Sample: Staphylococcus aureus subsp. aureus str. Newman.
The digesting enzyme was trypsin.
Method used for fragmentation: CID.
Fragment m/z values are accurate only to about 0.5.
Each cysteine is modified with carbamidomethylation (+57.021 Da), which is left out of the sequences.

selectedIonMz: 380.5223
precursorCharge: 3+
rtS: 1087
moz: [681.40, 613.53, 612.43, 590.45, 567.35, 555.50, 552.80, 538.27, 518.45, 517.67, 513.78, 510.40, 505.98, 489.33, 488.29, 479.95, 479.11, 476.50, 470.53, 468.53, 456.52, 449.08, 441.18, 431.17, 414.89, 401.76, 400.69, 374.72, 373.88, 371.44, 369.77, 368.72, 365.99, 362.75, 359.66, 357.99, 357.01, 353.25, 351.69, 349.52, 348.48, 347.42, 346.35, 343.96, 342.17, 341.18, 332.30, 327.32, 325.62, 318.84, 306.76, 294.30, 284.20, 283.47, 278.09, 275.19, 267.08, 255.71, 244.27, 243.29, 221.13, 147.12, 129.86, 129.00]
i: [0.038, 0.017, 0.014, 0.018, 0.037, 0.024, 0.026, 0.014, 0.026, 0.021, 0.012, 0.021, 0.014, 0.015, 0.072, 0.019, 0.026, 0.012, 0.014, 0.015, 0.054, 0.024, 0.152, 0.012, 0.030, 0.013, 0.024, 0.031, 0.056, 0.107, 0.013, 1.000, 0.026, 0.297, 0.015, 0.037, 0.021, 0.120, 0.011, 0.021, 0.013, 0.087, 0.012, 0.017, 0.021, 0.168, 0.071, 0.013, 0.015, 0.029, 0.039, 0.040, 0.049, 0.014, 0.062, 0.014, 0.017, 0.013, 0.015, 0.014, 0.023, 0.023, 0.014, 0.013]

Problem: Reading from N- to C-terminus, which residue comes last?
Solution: K = lysine.

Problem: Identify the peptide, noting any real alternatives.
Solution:
1) ELREGNFM(+15.99)K - 0.99

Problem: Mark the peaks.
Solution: y1 = 147.12 | y3 = 441.18 | y4++ = 278.09 | y5++ = 306.76 | y6++ = 371.44 | b6-H2O++ = 341.18